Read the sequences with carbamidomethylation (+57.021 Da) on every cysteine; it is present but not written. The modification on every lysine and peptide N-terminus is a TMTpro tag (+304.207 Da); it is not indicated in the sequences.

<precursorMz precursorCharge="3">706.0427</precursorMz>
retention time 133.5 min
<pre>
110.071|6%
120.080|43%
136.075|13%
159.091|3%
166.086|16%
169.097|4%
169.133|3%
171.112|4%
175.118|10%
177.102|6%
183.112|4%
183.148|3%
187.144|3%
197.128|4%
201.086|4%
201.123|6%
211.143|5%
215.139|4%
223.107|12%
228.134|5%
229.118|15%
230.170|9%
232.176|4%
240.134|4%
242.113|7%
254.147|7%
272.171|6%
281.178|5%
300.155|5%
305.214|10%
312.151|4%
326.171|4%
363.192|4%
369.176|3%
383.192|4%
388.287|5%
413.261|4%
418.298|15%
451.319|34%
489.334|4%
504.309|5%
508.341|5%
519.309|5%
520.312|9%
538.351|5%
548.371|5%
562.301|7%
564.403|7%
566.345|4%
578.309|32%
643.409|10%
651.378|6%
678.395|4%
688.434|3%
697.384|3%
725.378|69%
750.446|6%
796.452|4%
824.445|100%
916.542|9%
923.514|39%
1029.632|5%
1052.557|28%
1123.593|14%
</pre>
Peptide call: SADFVVEAIGTEVGTLGF (very likely, 90%)
Modified residues: only the fixed ones
Calculated mass: 2115.1060 Da
Explained intensity: 60%
Bonds covered: 8 of 17
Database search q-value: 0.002
Organism: Mus musculus
Neutral mass: 2115.106 Da
Order taken from the database: S1-D3, I9-L16
Interpreted peaks: 824.45 b5 | 725.38 b4 | 120.08 F immonium | 923.51 b6 | 578.31 b3 | 1052.56 b7 | 166.09 y1 | 229.12 int(VE) | 1123.59 b8 | 223.11 y2 | 305.21 cleaved tag | 201.12 int(VE-CO) | 300.16 int(VEA) | 215.14 int(TL) | 171.11 int(IG) | 796.45 a5 | 197.13 int(TL-H2O) | 201.09 int(EA) | 697.38 a4 | 187.14 int(TL-CO)

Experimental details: Organism of origin: Mus musculus. Conditions of this sample: material: chondrocytes; extract: total protein (unenriched); fraction: 01. The proteins were cleaved with trypsin. The mass spectrometer used for acquisition was Orbitrap Fusion Lumos.